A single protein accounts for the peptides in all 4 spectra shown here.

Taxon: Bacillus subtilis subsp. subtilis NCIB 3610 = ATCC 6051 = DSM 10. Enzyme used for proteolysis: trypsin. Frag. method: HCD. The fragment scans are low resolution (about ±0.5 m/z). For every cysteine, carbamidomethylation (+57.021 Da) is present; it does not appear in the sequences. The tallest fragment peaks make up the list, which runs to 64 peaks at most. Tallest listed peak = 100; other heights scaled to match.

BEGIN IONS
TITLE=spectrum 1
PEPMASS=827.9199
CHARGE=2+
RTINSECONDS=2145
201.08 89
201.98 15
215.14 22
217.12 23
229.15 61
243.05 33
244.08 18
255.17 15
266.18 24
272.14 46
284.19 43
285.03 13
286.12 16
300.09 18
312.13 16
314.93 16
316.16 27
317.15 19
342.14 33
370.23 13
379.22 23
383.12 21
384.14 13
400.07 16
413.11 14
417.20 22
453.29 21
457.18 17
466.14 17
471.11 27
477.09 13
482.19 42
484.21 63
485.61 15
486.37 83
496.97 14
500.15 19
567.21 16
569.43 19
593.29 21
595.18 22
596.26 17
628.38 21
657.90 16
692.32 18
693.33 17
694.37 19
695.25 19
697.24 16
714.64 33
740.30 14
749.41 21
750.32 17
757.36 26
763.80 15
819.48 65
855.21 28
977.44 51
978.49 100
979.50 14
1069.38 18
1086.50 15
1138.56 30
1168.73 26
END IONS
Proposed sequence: SLDTTCPMGPVLVHK
ID confidence: 99%
Labelled peaks:
| m/z | ion |
|---|---|
| 201.08 | b2 |
| 266.18 | y2-H2O |
| 284.19 | y2 |
| 316.16 | b3 |
| 383.12 | y3 |
| 417.20 | b4 |
| 500.15 | b5-H2O |
| 569.43 | y10^2 |
| 692.32 | y6 |
| 749.41 | y7 |
| 757.36 | b7-H2O |
| 977.44 | y9 |

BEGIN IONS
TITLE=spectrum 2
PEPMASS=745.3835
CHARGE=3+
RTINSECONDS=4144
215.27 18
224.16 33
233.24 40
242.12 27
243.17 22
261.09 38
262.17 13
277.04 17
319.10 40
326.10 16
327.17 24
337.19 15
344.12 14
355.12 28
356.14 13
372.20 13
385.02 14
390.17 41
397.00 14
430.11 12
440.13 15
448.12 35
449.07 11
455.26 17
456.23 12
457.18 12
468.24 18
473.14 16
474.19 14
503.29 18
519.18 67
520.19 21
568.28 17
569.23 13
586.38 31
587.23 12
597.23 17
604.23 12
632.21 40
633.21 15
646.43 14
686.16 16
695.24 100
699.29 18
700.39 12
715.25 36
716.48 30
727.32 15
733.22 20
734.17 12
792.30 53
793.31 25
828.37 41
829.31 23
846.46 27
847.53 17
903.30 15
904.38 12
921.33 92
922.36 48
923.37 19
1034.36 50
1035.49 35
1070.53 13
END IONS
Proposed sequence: LFELETIPGSLIECIAEGDK
ID confidence: 99%
Labelled peaks:
| m/z | ion |
|---|---|
| 233.24 | a2 |
| 261.09 | b2 |
| 319.10 | y3 |
| 390.17 | b3 |
| 430.11 | y4-H2O |
| 448.12 | y4 |
| 449.07 | y4 M+1 |
| 503.29 | b4 |
| 519.18 | y5 |
| 520.19 | y5 M+1 |
| 604.23 | a5 |
| 632.21 | y6 or b5 |
| 646.43 | y12^2 |
| 695.24 | y13^2 |
| 733.22 | b6 |
| 734.17 | b6 M+1 |
| 792.30 | y7 |
| 793.31 | y7 M+1 |
| 828.37 | b7-H2O |
| 829.31 | b7-H2O M+1 |
| 846.46 | b7 |
| 847.53 | b7 M+1 |
| 903.30 | y8-H2O |
| 921.33 | y8 |
| 922.36 | y8 M+1 |
| 1034.36 | y9 |
| 1035.49 | y9 M+1 |

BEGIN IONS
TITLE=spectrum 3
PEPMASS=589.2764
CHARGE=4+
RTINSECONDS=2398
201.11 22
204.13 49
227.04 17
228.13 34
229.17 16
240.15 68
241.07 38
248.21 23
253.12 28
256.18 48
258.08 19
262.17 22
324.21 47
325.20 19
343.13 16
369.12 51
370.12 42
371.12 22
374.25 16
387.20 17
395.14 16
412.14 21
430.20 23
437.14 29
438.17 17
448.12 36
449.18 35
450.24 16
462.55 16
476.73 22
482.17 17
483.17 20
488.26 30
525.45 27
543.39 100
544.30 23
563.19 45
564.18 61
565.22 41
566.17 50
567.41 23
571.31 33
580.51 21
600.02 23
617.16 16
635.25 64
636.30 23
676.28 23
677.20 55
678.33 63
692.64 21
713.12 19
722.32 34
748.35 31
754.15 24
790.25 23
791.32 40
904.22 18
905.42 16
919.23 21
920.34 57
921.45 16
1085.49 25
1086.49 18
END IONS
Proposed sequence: DHAIEMGSEADIPEHPMVFTK
ID confidence: 99%
Labelled peaks:
| m/z | ion |
|---|---|
| 248.21 | y2 |
| 253.12 | b2 |
| 324.21 | b3 |
| 395.14 | y3 |
| 430.20 | y7^2 |
| 437.14 | b4 |
| 543.39 | y9^2 |
| 566.17 | b5 |
| 600.02 | y10^2 |
| 635.25 | b12^2 |
| 722.32 | y6 |
| 748.35 | b14^2 |
| 754.15 | b7 |
| 1085.49 | y9 |
| 1086.49 | y9 M+1 |

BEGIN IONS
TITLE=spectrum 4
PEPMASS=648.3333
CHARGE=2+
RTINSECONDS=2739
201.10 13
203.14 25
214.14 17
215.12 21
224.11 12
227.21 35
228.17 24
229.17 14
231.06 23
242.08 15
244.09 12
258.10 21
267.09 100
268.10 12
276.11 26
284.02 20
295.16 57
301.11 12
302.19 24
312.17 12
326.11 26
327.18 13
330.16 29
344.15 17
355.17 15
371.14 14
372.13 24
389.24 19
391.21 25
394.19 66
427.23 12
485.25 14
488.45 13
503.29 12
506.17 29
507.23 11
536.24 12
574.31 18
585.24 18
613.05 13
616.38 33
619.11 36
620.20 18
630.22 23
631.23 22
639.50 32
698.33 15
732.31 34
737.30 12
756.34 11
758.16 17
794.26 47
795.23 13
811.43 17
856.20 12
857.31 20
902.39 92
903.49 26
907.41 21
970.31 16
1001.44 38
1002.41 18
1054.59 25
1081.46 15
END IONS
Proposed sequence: M(+15.99)FVGLIIDDEK
ID confidence: 99%
Labelled peaks:
| m/z | ion |
|---|---|
| 258.10 | y2-H2O |
| 267.09 | a2 |
| 276.11 | y2 |
| 295.16 | b2 |
| 391.21 | y3 |
| 394.19 | b3 |
| 506.17 | y4 |
| 507.23 | y4 M+1 |
| 619.11 | y5 |
| 620.20 | y5 M+1 |
| 639.50 | p-H2O^2 |
| 732.31 | y6 |
| 902.39 | y8 |
| 903.49 | y8 M+1 |
| 1001.44 | y9 |

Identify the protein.
Oxaloacetate tautomerase YisK (yisK, O06724).

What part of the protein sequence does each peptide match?
MFVGLIIDDEK (12-22), LFELETIPGSLIECIAEGDK (33-52), DHAIEMGSEADIPEHPMVFTK (103-123), SLDTTCPMGPVLVHK (197-211).

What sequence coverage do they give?
Coverage 22% (67/301 residues).